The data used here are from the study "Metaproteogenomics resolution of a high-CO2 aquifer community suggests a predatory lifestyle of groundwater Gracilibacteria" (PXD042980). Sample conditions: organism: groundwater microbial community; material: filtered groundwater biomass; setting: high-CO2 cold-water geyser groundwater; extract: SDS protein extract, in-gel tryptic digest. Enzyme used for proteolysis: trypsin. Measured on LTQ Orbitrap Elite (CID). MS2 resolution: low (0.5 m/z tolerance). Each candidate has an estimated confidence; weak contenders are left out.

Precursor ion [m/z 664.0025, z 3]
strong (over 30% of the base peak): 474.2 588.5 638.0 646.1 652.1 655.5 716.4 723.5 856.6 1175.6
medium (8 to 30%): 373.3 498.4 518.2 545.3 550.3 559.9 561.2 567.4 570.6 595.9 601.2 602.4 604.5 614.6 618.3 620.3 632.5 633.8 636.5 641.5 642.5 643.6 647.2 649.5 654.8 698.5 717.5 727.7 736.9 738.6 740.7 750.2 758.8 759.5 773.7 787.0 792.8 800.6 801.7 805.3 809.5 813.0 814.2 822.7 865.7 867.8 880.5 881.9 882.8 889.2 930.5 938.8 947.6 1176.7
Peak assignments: 373.3 [y3], 474.2 [y4], 545.3 [y5], 602.4 [y6], 716.4 [y8], 595.9 [y12^2], 736.9 [y15^2], 865.7 [y18^2], 518.2 [b5], 947.6 [b9], 1175.6 [b11], 588.5 [b11^2], 638.0 [b12^2], 723.5 [b15^2], 758.8 [b16^2], 809.5 [b17^2], 856.6 [y18-H2O^2], 930.5 [y10 or b9-NH3], 717.5 [y8 13C], 1176.7 [b11 13C]
Match: LFGAEPANFLDVGGGATPEK, 99%
PTMs: none; Molecular formula: C90H136N22O29; Explained intensity: 49%; Cleavages seen: 10 of 19; Precursor neutral mass: 1988.986 Da